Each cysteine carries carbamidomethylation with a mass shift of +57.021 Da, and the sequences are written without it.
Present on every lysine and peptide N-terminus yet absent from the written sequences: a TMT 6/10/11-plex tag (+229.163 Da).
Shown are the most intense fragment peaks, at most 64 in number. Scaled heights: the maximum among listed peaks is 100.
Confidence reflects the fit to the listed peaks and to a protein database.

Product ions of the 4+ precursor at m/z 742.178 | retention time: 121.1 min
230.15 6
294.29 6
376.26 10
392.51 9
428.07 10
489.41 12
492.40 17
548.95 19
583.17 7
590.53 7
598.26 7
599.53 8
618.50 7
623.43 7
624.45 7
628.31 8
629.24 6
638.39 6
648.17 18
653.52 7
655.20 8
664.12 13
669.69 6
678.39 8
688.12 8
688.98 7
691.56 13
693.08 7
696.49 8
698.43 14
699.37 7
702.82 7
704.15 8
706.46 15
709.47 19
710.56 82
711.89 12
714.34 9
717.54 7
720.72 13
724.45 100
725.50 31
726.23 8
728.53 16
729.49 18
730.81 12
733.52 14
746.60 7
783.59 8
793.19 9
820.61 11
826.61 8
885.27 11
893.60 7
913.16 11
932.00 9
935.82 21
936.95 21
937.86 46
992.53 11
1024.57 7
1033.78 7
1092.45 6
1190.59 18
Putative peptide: KPVAELTEEEKYDQELK
Match confidence: confident, 99%
Could also be: none
Chemical formula: C122[13C]16H225N25[15N]4O41
Calculated monoisotopic mass: 2964.6831 Da
Matched intensity: 31%
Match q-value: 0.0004
Protein: Small ribosomal subunit protein uS7m (Mrps7, Q80X85)
Position in protein: 53-69
Neutral mass: 2964.683 Da
Order not fixed by the main ion series: P2-V3, Y12-D13
Identified fragments: 294.29 [b1 2+]; 376.26 [y1]; 392.51 [b3 2+]; 428.07 [b4 2+]; 489.41 [y2]; 492.40 [b5 2+]; 548.95 [b6 2+]; 599.53 [b7 2+]; 618.50 [y3]; 648.17 [b11 3+]; 664.12 [b8 2+]; 691.56 [y7 2+]; 729.49 [y4-NH3]; 746.60 [y4]; 783.59 [b3]; 793.19 [b10 2+]; 820.61 [y9 2+]; 826.61 [a4 or b15 3+]; 885.27 [y10 2+]; 935.82 [y11 2+]; 992.53 [y12 2+]; 1024.57 [y6]; 1190.59 [y16 2+]

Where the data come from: Sample species: Mus musculus. Digestion of the proteins employed trypsin. Fragmentation was carried out by CID. Low-resolution MS/MS; allow 0.5 m/z on fragment masses.